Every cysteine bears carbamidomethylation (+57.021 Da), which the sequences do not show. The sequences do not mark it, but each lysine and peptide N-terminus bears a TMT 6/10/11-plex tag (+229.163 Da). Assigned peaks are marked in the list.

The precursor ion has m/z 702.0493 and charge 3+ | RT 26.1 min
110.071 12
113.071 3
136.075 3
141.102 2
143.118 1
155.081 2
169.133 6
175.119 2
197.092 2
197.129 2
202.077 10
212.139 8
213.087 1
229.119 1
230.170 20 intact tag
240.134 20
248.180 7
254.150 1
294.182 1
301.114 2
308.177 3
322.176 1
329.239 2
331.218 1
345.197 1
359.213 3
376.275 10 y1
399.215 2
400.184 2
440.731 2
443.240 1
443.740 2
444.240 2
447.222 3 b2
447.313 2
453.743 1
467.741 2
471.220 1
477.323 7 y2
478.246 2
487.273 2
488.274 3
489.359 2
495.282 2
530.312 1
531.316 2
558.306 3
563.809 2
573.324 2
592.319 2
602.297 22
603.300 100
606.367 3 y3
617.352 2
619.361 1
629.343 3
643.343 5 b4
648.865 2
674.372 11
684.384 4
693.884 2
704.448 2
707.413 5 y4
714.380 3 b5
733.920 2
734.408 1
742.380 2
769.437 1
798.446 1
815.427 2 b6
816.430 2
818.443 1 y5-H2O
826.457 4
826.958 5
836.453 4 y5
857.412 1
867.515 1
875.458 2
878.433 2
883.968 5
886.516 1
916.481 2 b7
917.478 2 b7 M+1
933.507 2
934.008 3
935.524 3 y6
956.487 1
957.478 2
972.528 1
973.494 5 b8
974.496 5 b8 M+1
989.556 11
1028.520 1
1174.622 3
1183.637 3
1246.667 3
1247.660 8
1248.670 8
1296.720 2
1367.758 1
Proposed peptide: GCPVATTGPVVETETK
Posterior probability: 90%
Mods: only the fixed ones | Molecular formula: C85[13C]8H156N20[15N]2O30S | Monoisotopic mass: 2103.1288 Da | Mass error: -1.3 ppm | Cleavages seen: 12 of 15 | Neutral mass: 2103.126 Da

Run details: Sample origin: Chryseobacterium sp. P567. The sample: strain: WX1; material: cells; time: 24 h; medium: doxycycline degradation medium. Proteins were digested with trypsin. Mass spectrometer Orbitrap Exploris 480, fragmentation HCD.